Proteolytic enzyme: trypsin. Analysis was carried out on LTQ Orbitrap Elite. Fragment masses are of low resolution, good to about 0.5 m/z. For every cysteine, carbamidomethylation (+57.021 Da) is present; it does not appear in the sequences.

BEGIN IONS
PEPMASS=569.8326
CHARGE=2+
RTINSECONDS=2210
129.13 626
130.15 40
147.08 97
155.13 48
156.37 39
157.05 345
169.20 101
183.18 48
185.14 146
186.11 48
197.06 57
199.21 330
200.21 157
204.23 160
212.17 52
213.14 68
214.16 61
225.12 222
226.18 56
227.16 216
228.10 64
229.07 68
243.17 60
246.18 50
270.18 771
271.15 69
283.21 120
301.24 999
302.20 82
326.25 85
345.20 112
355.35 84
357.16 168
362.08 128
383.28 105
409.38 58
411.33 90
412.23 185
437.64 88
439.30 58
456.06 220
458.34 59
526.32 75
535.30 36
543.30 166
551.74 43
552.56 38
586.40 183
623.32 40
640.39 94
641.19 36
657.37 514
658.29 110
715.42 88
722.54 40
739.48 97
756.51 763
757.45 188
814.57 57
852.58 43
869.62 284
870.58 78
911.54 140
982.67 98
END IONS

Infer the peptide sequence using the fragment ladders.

The precursor sits at m/z 569.8326 with charge 2+, so the neutral mass is 1137.651 Da.

y ions in order from the C-terminus, measured from water plus a proton (19.018):
y1 147.08: +128.06 = K/Q
y2 204.23: +57.15 = G
y3 301.24: +97.01 = P
y5 543.30: +242.06 = a gap that fits E + L/I, or K/Q + N (order open)
y6 657.37: +114.07 = N
y7 756.51: +99.14 = V
y8 869.62: +113.11 = L/I
y9 982.67: +113.05 = L/I
Whole peptide (MH+) minus the last y ion: 155.99 = a gap that fits R, or G + V (order open)

In the b series, reading runs from the N-terminus and begins at a proton (1.007):
b 157.05: +156.04 = a gap that fits R, or G + V (order open)
b 270.18: +113.13 = L/I
b 383.28: +113.10 = L/I

The steps fix {156.04}LLVN{242.06}PG(K/Q), where a mass stands for residues that they leave open. Leu and Ile weigh the same, so both are written L.

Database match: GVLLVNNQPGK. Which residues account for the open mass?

GV weighs 156.090, for the gap of 156.04.
NQ weighs 242.102, for the gap of 242.06.
Calculated mass 1137.651 Da; observed 1137.651 Da.

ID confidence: 0.99
Marked peaks: y(3) (301.24); b(3) (270.18); y(7) (756.51); a(2) (129.13); y(6) (657.37); b(2) (157.05); y(8) (869.62); y(7) isotope (757.45); y(4)-NH3 (412.23); y(5) (543.30); y(2) (204.23); y(3)-H2O (283.21); y(6) isotope (658.29); b(4) (383.28); y(9) (982.67); y(7)-NH3 (739.48); y(1) (147.08); y(6)-NH3 (640.39); y(4)-H2O (411.33); a(4) (355.35); y(8) isotope (870.58); y(5)-NH3 (526.32); y(8)-NH3 (852.58); y(6)-NH3 isotope (641.19)